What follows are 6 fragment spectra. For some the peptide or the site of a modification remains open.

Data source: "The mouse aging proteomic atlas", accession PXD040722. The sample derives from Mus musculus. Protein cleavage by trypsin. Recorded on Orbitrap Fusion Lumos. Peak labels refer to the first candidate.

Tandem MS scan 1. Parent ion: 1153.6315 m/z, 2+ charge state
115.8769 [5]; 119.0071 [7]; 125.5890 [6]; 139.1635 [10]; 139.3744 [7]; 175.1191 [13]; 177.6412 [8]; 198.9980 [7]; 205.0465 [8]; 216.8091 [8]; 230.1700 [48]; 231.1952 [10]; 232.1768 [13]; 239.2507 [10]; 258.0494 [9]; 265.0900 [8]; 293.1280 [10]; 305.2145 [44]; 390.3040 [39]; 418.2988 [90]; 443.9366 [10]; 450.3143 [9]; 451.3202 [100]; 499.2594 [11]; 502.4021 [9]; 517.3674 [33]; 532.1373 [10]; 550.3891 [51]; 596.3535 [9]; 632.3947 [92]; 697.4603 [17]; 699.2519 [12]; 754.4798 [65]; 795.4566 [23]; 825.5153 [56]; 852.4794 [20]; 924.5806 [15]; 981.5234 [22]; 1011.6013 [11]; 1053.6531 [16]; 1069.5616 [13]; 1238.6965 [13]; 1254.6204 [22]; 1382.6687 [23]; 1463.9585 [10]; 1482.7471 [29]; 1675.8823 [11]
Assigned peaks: 451.3202 [y(1)] | 550.3891 [y(2)] | 697.4603 [y(3)] | 754.4798 [y(4)] | 825.5153 [y(5)] | 924.5806 [y(6)] | 1238.6965 [y(9)] | 418.2988 [b(1)] | 517.3674 [b(2)] | 632.3947 [b(3)] | 795.4566 [b(4)] | 852.4794 [b(5)] | 981.5234 [b(6)] | 1254.6204 [b(9)] | 1382.6687 [b(10)] | 390.3040 [a(1)] | 305.2145 [cleaved tag]
Peptide: [TMTpro]-LVDYGESGEQVAGFVK[TMTpro] (secure, 99%)
Mods: a TMTpro tag on the N-terminus and a TMTpro tag on K16
Calculated mass: 2305.2451 Da
Precursor mass error: +1.4 ppm
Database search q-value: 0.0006

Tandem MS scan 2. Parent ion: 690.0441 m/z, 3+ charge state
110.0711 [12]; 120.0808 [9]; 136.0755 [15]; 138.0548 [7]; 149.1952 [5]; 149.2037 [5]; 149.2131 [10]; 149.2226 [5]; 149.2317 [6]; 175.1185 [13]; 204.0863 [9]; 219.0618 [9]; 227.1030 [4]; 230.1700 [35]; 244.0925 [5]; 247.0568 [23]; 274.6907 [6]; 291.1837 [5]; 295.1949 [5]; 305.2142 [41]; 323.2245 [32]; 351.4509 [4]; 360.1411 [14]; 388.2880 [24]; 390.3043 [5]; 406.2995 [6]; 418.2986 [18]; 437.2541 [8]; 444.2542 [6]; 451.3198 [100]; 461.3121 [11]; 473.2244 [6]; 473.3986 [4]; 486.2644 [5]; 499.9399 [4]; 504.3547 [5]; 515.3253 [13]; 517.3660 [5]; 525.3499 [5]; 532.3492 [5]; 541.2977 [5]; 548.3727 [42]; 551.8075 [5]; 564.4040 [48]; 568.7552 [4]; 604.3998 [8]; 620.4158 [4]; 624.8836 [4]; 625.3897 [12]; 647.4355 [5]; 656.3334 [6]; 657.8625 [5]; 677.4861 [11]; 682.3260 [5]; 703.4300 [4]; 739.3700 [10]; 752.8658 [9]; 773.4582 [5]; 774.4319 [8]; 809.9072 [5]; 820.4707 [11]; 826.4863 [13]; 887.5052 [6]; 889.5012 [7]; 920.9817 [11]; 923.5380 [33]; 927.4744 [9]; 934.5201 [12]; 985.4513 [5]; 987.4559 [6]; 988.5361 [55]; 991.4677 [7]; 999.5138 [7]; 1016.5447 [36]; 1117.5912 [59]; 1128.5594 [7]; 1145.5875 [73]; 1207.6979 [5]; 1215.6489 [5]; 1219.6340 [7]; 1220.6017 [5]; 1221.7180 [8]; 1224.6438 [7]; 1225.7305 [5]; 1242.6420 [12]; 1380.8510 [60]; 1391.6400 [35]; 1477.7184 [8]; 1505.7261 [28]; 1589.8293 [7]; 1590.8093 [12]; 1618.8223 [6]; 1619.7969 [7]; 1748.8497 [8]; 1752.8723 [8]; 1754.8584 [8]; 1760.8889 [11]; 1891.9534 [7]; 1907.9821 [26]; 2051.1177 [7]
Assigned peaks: 451.3198 [y(1)] | 564.4040 [y(2)] | 677.4861 [y(3)] | 826.4863 [y(4)] | 923.5380 [y(5)] | 461.3121 [b(1)] | 532.3492 [b(2)] | 773.4582 [b(5)] | 887.5052 [b(6)] | 444.2542 [b(6)(2+)] | 1016.5447 [b(7)] | 1145.5875 [b(8)] | 1242.6420 [b(9)] | 1391.6400 [b(10)] | 752.8658 [b(11)(2+)] | 515.3253 [b(2)-NH3] | 999.5138 [b(7)-NH3] | 1128.5594 [b(8)-NH3] | 504.3547 [a(2)] | 1117.5912 [a(8)] | 360.1411 [int(PC[+45.9877]L)] | 473.2244 [int(PC[+45.9877]LL)] | 305.2142 [cleaved tag]
Peptide: [+304.2071]-RAPSGNEEPC[+45.9877]LLK[+304.2071] (probable, 90%)

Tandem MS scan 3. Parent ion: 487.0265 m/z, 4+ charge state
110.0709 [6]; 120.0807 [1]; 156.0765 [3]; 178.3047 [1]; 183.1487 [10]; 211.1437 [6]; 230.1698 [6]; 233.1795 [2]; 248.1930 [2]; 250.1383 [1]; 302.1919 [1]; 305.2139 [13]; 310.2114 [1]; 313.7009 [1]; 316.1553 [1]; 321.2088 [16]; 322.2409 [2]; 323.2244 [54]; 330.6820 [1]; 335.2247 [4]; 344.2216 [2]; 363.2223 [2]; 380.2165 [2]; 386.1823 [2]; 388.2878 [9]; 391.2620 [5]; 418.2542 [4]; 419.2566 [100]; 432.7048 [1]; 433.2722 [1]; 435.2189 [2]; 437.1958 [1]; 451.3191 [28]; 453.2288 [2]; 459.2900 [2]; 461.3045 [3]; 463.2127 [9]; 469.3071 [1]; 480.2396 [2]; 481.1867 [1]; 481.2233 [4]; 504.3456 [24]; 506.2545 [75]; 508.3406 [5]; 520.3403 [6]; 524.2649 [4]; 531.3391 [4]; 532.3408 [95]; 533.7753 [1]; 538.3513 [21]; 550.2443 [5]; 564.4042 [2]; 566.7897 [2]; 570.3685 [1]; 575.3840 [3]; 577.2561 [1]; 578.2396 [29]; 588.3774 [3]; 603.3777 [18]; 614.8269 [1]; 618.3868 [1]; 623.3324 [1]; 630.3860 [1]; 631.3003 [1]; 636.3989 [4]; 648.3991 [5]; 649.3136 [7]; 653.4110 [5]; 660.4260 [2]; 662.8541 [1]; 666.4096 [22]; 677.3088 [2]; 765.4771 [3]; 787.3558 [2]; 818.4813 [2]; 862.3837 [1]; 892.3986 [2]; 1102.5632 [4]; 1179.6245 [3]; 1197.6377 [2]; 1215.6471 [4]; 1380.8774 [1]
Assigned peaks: 451.3191 [y(1)] | 538.3513 [y(2)] | 666.4096 [y(3)] | 765.4771 [y(4)] | 566.7897 [y(7)(2+)] | 623.3324 [y(8)(2+)] | 419.2566 [b(1)] | 532.3408 [b(2)] | 603.3777 [b(3)] | 520.3403 [y(2)-H2O] | 648.3991 [y(3)-H2O] | 662.8541 [y(9)-H2O(2+)] | 391.2620 [a(1)] | 504.3456 [a(2)] | 575.3840 [a(3)] | 183.1487 [int(PL-CO)] | 211.1437 [int(PL)] | 310.2114 [int(PLV)] | 463.2127 [int(PLVE[Cation:Al])] | 481.1867 [int(LVE[Cation:Al]D)] | 578.2396 [int(PLVE[Cation:Al]D)] | 677.3088 [int(PLVE[Cation:Al]DV)] | 305.2139 [cleaved tag]
Peptide: [TMTpro]-NLAPLVEDVQSK[TMTpro] plus an aluminium ion in place of three protons (+23.958 Da), site not determined (probable, 90%)

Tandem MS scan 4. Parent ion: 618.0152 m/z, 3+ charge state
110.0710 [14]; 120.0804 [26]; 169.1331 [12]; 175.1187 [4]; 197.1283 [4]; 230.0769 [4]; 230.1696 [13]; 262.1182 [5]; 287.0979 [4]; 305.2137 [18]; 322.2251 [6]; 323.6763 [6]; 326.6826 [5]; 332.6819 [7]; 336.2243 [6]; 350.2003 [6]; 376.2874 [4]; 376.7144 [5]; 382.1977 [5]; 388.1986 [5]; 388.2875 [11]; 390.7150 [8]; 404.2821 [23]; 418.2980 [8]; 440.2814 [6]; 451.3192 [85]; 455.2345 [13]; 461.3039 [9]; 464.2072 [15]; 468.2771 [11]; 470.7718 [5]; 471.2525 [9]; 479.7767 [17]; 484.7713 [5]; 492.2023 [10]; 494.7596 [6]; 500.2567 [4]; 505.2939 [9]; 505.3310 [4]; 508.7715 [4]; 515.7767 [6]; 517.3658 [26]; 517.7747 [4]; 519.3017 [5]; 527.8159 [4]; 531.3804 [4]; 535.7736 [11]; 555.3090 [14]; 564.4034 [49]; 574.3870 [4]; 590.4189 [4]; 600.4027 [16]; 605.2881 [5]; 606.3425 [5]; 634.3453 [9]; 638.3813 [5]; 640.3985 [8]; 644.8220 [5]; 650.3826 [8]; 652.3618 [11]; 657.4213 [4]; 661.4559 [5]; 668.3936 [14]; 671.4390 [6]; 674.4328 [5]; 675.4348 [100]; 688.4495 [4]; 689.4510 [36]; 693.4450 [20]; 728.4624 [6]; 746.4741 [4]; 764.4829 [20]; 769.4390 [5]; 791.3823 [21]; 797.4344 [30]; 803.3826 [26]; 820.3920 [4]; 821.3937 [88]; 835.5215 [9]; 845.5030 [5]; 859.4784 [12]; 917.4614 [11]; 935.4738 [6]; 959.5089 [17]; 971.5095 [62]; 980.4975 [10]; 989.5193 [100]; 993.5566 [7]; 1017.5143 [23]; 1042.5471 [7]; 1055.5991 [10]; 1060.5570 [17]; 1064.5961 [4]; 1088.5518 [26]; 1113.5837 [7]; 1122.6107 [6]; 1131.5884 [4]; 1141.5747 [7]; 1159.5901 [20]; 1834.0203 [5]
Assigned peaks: no ion series assigned
Peptide: no peptide assigned

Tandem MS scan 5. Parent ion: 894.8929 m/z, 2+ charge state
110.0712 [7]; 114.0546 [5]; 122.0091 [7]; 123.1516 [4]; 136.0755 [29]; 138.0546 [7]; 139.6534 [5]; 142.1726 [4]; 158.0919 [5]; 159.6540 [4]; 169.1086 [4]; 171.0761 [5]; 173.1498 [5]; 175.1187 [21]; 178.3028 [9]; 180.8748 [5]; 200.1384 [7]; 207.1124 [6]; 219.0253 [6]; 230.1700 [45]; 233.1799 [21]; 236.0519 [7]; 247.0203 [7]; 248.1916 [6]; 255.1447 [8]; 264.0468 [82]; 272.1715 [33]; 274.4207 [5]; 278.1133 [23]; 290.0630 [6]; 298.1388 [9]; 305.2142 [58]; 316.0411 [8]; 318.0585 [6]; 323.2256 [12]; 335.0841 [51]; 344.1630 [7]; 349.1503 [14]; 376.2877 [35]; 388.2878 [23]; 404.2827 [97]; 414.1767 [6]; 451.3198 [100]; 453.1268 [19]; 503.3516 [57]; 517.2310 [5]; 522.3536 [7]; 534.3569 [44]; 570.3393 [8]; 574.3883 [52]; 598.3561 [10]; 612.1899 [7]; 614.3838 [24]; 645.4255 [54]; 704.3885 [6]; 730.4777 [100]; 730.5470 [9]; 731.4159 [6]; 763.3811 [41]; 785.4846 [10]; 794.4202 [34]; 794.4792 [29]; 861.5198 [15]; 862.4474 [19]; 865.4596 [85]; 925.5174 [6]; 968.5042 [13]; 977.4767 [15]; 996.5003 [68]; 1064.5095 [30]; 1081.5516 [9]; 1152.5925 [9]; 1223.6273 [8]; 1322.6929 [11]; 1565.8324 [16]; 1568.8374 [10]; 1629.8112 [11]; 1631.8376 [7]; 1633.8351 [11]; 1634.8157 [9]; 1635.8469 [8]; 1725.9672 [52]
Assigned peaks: 451.3198 [y(1)] | 614.3838 [y(2)] | 763.3811 [y(3)] | 862.4474 [y(4)] | 977.4767 [y(5)] | 1064.5095 [y(6)] | 264.0468 [b(2)] | 335.0841 [b(3)] | 612.1899 [b(5)] | 247.0203 [b(2)-NH3] | 318.0585 [b(3)-NH3] | 122.0091 [a(1)] | 236.0519 [a(2)] | 349.1503 [int(NAY)] | 136.0755 [imm. Y] | 305.2142 [cleaved tag]
Peptide: C[+45.9877]NAYNISDVC[+45.9877]YK[+304.2071] (probable, 90%)

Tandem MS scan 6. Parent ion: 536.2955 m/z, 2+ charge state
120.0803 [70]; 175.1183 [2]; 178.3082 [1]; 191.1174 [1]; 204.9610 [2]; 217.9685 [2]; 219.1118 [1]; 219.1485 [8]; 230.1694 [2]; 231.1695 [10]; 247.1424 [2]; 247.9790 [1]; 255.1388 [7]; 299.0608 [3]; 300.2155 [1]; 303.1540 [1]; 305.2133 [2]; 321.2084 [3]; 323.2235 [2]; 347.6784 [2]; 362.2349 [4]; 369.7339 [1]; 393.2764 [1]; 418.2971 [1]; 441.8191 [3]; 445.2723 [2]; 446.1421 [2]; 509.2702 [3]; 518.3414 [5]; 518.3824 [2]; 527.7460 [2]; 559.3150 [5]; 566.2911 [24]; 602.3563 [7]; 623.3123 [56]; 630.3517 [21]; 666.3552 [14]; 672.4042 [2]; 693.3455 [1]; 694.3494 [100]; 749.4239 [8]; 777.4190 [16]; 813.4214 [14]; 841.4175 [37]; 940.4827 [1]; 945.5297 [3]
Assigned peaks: 231.1695 [y(2)] | 362.2349 [b(1)] | 509.2702 [b(2)] | 566.2911 [b(3)] | 623.3123 [b(4)] | 694.3494 [b(5)] | 841.4175 [b(6)] | 940.4827 [b(7)] | 445.2723 [b(2)-CH4SO] | 559.3150 [b(4)-CH4SO] | 630.3517 [b(5)-CH4SO] | 777.4190 [b(6)-CH4SO] | 666.3552 [a(5)] | 813.4214 [a(6)] | 191.1174 [int(AF-CO)] | 219.1118 [int(AF)] | 219.1485 [int(FV-CO)] | 247.1424 [int(FV)] | 120.0803 [imm. F] | 305.2133 [cleaved tag]
Peptide: [TMTpro]-GM[Oxidation]GGAFVL (secure, 99%)
Mods: a TMTpro tag on the N-terminus and oxidation on M2
Calculated mass: 1070.5755 Da
Precursor mass error: +0.9 ppm
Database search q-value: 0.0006